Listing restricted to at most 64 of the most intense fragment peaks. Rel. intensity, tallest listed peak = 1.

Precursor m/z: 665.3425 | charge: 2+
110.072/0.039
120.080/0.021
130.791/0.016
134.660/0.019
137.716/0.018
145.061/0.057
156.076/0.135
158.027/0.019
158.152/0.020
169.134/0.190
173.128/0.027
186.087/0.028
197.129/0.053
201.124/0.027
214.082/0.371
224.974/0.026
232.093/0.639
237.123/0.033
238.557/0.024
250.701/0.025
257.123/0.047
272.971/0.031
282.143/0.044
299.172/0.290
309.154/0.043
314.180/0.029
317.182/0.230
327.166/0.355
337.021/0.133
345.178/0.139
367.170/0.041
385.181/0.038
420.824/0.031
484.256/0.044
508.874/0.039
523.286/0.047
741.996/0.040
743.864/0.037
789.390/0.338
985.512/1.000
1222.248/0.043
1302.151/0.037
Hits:
1. SGSLPVGTFVQTH	99%
Formula: C59H92N16O19
Calculated mass: 1328.6725 Da
Share of listed intensity explained: 79%
Backbone bonds with an ion: 8 of 12
Precursor neutral mass: 1328.670 Da
Order taken from the database: S1-G2, P5-V6, G7-F9
Annotation: 110.072 immonium H; 120.080 immonium F; 145.061 b2; 156.076 y1; 169.134 PV-CO internal; 173.128 SL-CO internal; 197.129 PV internal; 201.124 SL internal; 214.082 b3-H2O; 232.093 b3; 257.123 y2; 317.182 a4; 327.166 b4-H2O; 345.178 b4; 367.170 y3-H2O; 385.181 y3; 484.256 y4; 523.286 b6-H2O; 789.390 y7; 985.512 y9

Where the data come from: Organism of origin: Homo sapiens. For these spectra the fragmentation method was HCD.